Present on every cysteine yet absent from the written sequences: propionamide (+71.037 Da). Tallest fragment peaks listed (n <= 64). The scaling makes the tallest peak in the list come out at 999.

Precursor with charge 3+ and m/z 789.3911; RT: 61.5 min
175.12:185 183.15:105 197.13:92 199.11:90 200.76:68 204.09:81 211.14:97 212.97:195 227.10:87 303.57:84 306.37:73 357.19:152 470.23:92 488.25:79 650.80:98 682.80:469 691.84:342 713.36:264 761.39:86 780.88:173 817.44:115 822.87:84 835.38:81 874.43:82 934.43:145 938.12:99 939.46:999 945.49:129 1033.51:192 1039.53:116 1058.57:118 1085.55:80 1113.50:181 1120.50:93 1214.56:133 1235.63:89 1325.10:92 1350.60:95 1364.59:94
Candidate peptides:
* GHPLGETVTFLTCPEPQQGQR (prob. 90%)
Formula: C102H160N30O33S; Explained intensity: 46%; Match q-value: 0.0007; Protein match: Fatty acid synthase (FASN, Q71SP7); Location: 1352-1372; Protein's organism: Bos taurus
Annotation: y1 +R (175.12), y4 +QGQ (488.25), y6 +PQ (713.36), y6++ (357.19), y8 +PE (939.46), y8++ (470.23), y9 +C (1113.50), y10 +T (1214.56), b10 (1039.53), b9-H2O (874.43), b12-H2O (1235.63), int. PL-CO (183.15), int. PE-CO (199.11), int. PL (211.14), int. PE (227.10)

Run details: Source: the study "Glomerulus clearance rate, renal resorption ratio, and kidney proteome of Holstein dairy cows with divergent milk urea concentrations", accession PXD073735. The biological material was derived from Bos taurus. Conditions of this sample: strain: German Holstein; material: kidney cortex and medulla; medium: total mixed ration, 15% crude protein. Protease: trypsin. Spectrometer: Q Exactive HF.